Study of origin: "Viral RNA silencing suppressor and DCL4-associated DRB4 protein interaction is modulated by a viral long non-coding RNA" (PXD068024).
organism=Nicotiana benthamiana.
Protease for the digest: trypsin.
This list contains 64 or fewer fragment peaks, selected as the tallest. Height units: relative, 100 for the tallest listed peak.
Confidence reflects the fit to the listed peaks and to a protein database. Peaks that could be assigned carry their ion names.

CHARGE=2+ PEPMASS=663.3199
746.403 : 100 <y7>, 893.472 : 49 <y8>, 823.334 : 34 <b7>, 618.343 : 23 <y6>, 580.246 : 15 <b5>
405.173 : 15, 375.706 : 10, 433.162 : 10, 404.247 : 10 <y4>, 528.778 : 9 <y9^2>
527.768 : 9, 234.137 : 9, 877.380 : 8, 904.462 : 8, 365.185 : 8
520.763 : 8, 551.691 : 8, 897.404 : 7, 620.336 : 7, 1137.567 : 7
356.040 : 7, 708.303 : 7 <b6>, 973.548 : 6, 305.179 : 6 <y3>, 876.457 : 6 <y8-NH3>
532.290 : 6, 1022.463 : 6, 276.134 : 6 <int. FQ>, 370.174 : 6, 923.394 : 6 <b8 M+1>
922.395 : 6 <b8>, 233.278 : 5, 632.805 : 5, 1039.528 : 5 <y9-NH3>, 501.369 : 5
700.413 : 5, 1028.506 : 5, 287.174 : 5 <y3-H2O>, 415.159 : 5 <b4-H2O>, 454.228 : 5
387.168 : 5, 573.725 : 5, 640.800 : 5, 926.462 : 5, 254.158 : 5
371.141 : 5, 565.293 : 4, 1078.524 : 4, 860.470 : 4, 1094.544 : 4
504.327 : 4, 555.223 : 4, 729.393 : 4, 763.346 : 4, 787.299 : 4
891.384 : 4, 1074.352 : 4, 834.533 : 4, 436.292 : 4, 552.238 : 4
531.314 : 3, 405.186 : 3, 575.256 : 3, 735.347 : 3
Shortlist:
1. [Gln->pyro-Glu]-QGTYFQDVVASK, probability 0.99
Mods: cyclisation to pyroglutamate on the N-terminus
Elemental formula: C60H88N14O20
Theoretical neutral mass: 1324.6299 Da
Precursor mass error: -3.5 ppm
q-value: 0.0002
Order not fixed by the main ion series: Q1-T3, A10-K12